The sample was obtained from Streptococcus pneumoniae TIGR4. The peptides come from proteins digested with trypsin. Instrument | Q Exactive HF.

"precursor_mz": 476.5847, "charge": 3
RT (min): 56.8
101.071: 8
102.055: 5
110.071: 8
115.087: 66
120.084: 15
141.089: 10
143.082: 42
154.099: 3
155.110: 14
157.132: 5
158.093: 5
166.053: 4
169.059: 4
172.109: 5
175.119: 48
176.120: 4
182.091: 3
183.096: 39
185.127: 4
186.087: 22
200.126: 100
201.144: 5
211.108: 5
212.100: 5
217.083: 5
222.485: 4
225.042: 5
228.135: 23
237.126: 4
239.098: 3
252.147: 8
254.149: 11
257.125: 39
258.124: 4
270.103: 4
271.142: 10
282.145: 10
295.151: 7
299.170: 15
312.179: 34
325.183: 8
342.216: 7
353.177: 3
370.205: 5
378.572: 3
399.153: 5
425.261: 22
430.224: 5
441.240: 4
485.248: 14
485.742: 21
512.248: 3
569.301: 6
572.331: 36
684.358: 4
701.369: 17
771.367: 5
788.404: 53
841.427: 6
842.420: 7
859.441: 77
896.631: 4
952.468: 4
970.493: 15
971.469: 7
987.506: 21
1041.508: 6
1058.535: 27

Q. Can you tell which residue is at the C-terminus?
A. R (arginine).

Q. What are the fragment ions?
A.
175.12  y1
312.18  y2
425.26  y3
572.33  y4
701.37  y5
788.40  y6
859.44  y7
430.22  y7(2+)
987.51  y8
1058.54  y9
143.08  b2
257.13  b3
370.21  b4
441.24  b5
569.30  b6
158.09  y1-NH3
295.15  y2-NH3
684.36  y5-NH3
771.37  y6-NH3
841.43  y7-H2O
842.42  y7-NH3
485.25  y8-H2O(2+)
485.74  y8-NH3(2+)
1041.51  y9-NH3
353.18  b4-NH3
115.09  a2
342.22  a4
157.13  int. IA-CO
185.13  int. IA
186.09  int. AN
217.08  int. SE
228.14  int. NI
271.14  int. AQA
299.17  int. ANI
101.07  immonium Q
102.06  immonium E
110.07  immonium H

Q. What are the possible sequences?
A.
#1 AANIAQASEFIHR [99%]